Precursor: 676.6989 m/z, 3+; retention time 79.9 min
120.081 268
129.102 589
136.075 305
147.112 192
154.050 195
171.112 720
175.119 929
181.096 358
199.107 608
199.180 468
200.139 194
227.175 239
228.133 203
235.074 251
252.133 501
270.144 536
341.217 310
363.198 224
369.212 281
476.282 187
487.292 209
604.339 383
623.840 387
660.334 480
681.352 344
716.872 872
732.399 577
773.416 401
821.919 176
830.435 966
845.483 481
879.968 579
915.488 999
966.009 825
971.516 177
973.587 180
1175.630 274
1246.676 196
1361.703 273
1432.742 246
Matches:
  PTAVNLADASDKLQQLTSR (confident, 99%)
Mods: none
Chemical formula: C85H146N26O31
Error: +5.0 ppm
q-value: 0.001
Ion assignments: 171.112 is a2; 175.119 is y1; 181.096 is b2-H2O; 199.107 is b2; 200.139 is int NL-CO; 228.133 is int NL; 252.133 is b3-H2O; 270.144 is b3; 341.217 is a4; 363.198 is y3; 369.212 is b4; 476.282 is y4; 487.292 is y8²⁺; 604.339 is y5; 623.840 is y11²⁺; 681.352 is y12²⁺; 716.872 is y13²⁺; 732.399 is y6; 773.416 is y14²⁺; 821.919 is y15-NH3²⁺; 830.435 is y15²⁺; 845.483 is y7; 879.968 is y16²⁺; 915.488 is y17²⁺; 966.009 is y18²⁺; 1175.630 is y10; 1246.676 is y11; 1361.703 is y12; 1432.742 is y13

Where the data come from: The sample material stems from Marchantia polymorpha. Enzyme: trypsin. Setup: Q Exactive Plus, HCD.